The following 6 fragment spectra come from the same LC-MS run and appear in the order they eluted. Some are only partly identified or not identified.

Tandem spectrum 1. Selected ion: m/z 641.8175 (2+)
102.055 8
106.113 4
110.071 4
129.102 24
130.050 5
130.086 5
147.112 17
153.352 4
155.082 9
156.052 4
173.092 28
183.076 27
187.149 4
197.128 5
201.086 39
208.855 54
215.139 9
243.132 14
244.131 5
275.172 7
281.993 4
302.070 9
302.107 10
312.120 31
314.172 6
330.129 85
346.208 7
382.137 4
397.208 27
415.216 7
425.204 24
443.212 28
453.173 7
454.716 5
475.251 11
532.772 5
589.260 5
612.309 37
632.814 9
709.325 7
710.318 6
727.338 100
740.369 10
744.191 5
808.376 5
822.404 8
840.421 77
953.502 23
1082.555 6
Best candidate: EAEIIN[Deamidated]HEAQK 99%
Chemical formula: C54H87N15O21; Share of listed intensity explained: 80%; Protein's organism: Liquorilactobacillus hordei
Assignments: 727.338 y6, 330.129 b3, 840.421 y7, 201.086 b2, 612.309 y5, 312.120 b3-H2O, 443.212 b4, 173.092 a2, 183.076 b2-H2O, 425.204 b4-H2O, 129.102 y1-H2O, 953.502 y8, 147.112 y1, 243.132 int EI, 475.251 y4, 632.814 prec-H2O²⁺, 215.139 int EI-CO, 102.055 a1, 822.404 y7-H2O, 709.325 y6-H2O, 453.173 int N[Deamidated]HEA, 415.216 a4, 275.172 y2, 346.208 y3, 710.318 y6-NH3, 1082.555 y9, 314.172 int AEI, 130.086 y1-NH3, 532.772 y9-H2O²⁺, 808.376 b7, 382.137 int N[Deamidated]HE, 110.071 immonium H

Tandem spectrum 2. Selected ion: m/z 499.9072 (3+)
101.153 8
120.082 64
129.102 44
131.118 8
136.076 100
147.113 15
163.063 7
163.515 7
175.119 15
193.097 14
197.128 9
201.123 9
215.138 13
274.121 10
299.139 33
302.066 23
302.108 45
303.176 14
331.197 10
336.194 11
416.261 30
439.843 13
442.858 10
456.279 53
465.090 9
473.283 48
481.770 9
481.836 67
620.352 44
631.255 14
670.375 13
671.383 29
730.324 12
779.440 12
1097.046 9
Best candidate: KEDEEVM[Oxidation]FGLQR with an M+1 precursor 99%
Chemical formula: C63H101N17O23S; Share of listed intensity explained: 29%; Protein's organism: Liquorilactobacillus hordei
Assignments: 120.082 immonium F, 473.283 y4, 620.352 y5, 416.261 y3, 175.119 y1, 631.255 b5, 303.176 y2, 730.324 b6

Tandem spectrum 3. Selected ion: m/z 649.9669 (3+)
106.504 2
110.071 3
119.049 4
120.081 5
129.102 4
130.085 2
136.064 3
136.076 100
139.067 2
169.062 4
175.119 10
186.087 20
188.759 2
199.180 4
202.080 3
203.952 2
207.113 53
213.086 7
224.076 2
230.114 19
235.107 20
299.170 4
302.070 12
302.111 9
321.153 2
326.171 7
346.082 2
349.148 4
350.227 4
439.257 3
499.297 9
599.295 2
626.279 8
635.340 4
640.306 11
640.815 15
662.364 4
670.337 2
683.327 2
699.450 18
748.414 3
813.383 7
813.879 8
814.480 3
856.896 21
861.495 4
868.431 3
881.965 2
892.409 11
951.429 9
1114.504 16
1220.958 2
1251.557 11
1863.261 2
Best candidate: YASGGFIHYC[Carbamidomethyl]EYPNLR with an M+1 precursor 99%
Chemical formula: C89H123N23O25S; Share of listed intensity explained: 61%; Protein's organism: Liquorilactobacillus hordei
Assignments: 136.076 immonium Y, 207.113 a2, 856.896 y14²⁺, 235.107 b2, 1114.504 y8, 892.409 y15²⁺, 1251.557 y9, 175.119 y1, 951.429 y7, 499.297 y4, 626.279 y9²⁺, 813.879 y13²⁺ M+1, 813.383 y13²⁺, 120.081 immonium F, 349.148 int SGGF, 662.364 y5, 110.071 immonium H, 202.080 int SGG

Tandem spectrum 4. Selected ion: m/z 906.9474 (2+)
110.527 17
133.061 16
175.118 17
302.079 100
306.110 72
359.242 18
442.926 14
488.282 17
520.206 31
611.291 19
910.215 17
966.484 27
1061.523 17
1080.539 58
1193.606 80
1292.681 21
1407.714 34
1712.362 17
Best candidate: TGM[Oxidation]VDVLNSDYIELAR with an M+1 precursor 99%
Chemical formula: C77H126N20O28S; Share of listed intensity explained: 63%
Assignments: 1193.606 y10, 306.110 b3, 1080.539 y9, 1407.714 y12, 520.206 b5, 966.484 y8, 1292.681 y11, 359.242 y3, 488.282 y4, 175.118 y1

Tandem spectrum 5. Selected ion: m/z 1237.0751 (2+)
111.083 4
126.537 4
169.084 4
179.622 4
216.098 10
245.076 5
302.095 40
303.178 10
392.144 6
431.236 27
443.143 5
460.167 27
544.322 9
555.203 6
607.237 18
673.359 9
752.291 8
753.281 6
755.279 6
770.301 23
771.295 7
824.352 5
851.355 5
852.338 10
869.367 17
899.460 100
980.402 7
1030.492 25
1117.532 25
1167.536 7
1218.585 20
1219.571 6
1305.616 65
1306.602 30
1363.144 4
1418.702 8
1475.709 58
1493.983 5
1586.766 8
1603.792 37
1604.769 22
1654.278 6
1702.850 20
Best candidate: NTDEFYVQGLSTSMPEEIQQR with an M+1 precursor 99%
Chemical formula: C105H162N28O39S; Share of listed intensity explained: 79%; Protein's organism: Liquorilactobacillus hordei
Assignments: 899.460 y7, 1305.616 y11, 1475.709 y13, 1603.792 y14, 460.167 b4, 431.236 y3, 1030.492 y8, 1117.532 y9, 770.301 b6, 1702.850 y15, 1218.585 y10, 607.237 b5, 869.367 b7, 216.098 b2, 852.338 b7-NH3, 303.178 y2, 544.322 y4, 673.359 y5, 1418.702 y12, 752.291 b6-H2O, 1586.766 y14-NH3, 980.402 b8-NH3, 1167.536 b10, 753.281 b6-NH3, 392.144 int DEF, 245.076 int DE, 443.143 b4-NH3, 851.355 b7-H2O

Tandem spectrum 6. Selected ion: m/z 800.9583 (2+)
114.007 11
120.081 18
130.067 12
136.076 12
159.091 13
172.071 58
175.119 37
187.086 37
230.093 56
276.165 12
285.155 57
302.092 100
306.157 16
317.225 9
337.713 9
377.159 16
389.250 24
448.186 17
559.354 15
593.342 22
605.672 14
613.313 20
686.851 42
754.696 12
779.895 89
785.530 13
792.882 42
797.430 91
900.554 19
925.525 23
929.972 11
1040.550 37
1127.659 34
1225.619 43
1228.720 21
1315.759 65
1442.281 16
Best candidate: NGISTGGLDILGLTLR with an M+1 precursor 50%; NGISTGGLDIIGLTLR with an M+1 precursor 50%
I/L variants: identical fragment masses.
Assignments for the leading candidate: 1315.759 y13, 172.071 b2, 285.155 b3, 175.119 y1, 1127.659 y11, 389.250 y3, 1228.720 y12, 900.554 y8, 559.354 y5, 785.530 y7

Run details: Sample conditions: organism: Liquorilactobacillus hordei; strain: TMW 1.1822; material: whole culture cells; treatment: none (single culture); time: 10 hour; medium: water kefir medium. Proteins were proteolysed with trypsin. Measured on Q Exactive HF (HCD).